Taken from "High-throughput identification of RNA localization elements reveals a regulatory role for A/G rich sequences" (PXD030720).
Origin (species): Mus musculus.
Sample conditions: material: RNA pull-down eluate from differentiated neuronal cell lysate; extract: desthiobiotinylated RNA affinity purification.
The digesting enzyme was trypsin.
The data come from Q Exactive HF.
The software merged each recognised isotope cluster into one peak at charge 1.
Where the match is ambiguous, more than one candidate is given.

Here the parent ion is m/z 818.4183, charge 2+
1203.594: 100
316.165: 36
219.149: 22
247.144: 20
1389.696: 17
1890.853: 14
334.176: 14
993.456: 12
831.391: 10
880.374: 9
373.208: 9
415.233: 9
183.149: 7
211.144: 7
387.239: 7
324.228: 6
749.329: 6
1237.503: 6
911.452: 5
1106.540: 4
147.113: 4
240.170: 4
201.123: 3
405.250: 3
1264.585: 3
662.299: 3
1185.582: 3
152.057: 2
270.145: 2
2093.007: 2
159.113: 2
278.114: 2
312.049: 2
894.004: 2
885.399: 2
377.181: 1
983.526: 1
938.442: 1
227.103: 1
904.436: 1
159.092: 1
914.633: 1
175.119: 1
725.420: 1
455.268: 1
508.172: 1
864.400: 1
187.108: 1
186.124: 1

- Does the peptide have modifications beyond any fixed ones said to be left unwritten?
  The answer is no.

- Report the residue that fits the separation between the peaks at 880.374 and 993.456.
  The peaks are 113.082 apart, matching leucine or isoleucine (L/I) with residue mass 113.084.

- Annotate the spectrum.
  - y1 +K, 147.113
- y3 +PE, 373.208
- y6 +SSD, 662.299
- y7 +S, 749.329
- y8 +M, 880.374
- y9 +I, 993.456
- y10 +I, 1106.540
- y11 +P, 1203.594
- y13 +SV, 1389.696
- b2 +FV, 247.144
- b3 +S, 334.176
- y11-H2O, 1185.582
- b3-H2O, 316.165
- b4-H2O, 415.233
- a2, 219.149
- int. VS-CO, 159.113
- int. PI-CO, 183.149
- int. VS, 187.108
- int. PI, 211.144
- int. PE, 227.103
- int. PII, 324.228
- int. PIIM, 455.268

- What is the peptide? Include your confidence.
  FVSVPIIMSSSDPEK
Probability: 99%
Other candidates: none found

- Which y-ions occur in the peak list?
  y1, y3, y6, y7, y8, y9, y10, y11 and y13.

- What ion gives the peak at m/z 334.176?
  The identity of the m/z 334.176 peak is b3: the first 3 residues (FVS), charge 1+.

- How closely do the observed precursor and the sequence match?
  The deviation from the calculated m/z of 818.4186 is -0.3 ppm.